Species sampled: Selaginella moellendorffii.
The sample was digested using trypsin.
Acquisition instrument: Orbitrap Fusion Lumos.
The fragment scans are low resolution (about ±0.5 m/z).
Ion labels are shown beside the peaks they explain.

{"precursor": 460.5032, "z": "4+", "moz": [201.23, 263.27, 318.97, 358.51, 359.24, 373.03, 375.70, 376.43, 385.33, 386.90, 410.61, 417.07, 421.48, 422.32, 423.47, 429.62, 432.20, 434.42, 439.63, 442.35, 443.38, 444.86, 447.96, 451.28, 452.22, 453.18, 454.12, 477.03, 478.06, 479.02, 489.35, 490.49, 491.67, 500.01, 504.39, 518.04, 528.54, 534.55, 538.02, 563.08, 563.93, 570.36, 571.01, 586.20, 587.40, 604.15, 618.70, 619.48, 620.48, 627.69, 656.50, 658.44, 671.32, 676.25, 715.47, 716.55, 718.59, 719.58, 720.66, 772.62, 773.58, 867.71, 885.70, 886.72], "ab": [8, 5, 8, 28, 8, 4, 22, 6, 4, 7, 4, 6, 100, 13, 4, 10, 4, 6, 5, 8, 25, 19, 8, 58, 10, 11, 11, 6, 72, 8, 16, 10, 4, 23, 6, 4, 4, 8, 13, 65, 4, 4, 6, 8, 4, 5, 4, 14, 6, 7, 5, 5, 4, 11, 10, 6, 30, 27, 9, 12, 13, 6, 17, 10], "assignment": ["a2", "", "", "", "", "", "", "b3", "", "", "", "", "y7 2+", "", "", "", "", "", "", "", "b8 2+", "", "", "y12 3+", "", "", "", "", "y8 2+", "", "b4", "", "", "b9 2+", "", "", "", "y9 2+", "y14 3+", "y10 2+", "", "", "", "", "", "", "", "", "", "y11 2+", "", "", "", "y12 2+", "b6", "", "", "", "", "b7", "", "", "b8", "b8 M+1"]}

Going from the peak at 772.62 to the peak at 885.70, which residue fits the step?
It works out to 113.08, which fits leucine or isoleucine (L/I) (residue mass 113.08).

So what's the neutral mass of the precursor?
The m/z less the proton mass (1.00728), all multiplied by 4, is 1837.984 Da.

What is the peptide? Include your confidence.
{"LDFLPEGIIPPHTHPR": "near certain"}

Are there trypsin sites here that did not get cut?
Missed cleavages: none.

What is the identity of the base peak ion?
m/z 421.48, ion y7 2+, the last 7 residues (PPHTHPR), charge 2+.